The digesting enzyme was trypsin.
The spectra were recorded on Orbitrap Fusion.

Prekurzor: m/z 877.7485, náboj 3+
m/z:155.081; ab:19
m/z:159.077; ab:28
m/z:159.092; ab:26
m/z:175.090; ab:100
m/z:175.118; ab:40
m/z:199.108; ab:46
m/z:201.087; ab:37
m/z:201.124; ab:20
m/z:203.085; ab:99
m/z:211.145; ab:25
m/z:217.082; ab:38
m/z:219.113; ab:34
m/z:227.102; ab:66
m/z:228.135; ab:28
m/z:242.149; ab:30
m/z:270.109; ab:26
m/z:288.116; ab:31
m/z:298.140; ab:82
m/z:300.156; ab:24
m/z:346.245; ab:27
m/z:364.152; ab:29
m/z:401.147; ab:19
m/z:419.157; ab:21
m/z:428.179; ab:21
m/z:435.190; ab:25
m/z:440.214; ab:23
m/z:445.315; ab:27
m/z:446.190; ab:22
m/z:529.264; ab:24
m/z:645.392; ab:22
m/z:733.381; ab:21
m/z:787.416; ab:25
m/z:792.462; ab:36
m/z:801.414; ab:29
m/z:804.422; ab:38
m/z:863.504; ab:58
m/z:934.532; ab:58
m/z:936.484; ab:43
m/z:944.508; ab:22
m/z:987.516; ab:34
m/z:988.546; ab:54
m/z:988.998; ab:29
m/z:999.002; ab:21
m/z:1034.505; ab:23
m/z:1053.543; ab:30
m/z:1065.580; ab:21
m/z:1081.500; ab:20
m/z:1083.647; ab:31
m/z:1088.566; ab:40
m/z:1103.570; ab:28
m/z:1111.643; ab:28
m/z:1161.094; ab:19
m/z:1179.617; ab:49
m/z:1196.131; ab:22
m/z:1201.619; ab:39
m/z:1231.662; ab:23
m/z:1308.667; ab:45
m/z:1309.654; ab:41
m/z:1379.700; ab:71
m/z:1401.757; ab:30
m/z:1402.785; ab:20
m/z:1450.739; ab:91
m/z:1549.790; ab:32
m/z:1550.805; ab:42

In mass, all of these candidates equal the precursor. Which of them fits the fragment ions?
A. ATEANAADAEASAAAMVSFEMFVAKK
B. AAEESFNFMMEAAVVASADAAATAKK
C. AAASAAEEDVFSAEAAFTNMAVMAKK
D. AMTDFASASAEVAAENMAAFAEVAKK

Answer D: AMTDFASASAEVAAENMAAFAEVAKK.

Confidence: confident, 99%
Matched peaks: y(3) = 346.245, y(4) = 445.315, y(6) = 645.392, y(7) = 792.462, y(8) = 863.504, y(9) = 934.532, y(10) = 1065.580, y(11) = 1179.617, y(12) = 1308.667, y(13) = 1379.700, y(14) = 1450.739, y(15) = 1549.790, b(2) = 203.085, b(4) = 419.157, y(20)-H2O²⁺ = 988.998, b(4)-H2O = 401.147, a(2) = 175.090, int VAA = 242.149, int AEV = 300.156, int TDF = 364.152, int TDFA = 435.190, y(15) iso1 = 1550.805
Probable co-eluting peptide: AGVPEAMSAETLAGIKDAIASGAELTR [z=3] - y(1) = 175.118, b(3) = 228.135, y(7) = 733.381, y(8) = 804.422, y(10) = 988.546, y(11) = 1103.570, y(12) = 1231.662